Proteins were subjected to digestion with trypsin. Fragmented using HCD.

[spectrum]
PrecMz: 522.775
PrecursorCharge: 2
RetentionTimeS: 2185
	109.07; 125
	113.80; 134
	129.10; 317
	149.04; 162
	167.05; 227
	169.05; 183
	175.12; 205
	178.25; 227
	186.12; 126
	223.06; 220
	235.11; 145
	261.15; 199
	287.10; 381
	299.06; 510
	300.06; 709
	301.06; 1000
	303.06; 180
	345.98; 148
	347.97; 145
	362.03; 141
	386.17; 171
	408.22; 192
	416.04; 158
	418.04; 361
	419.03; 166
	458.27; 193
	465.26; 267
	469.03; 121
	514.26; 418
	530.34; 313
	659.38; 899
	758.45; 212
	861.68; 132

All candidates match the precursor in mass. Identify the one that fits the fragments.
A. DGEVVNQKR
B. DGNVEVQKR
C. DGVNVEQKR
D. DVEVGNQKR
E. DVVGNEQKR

Option B: DGNVEVQKR. The number of matched b and y ions is 2 for A, 7 for B, 4 for C, 2 for D and 2 for E.

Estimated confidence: 99%
Peak identities:
  175.12 y1
  530.34 y4
  659.38 y5
  758.45 y6
  465.26 y8 2+
  287.10 b3
  386.17 b4
  514.26 precursor-NH3 2+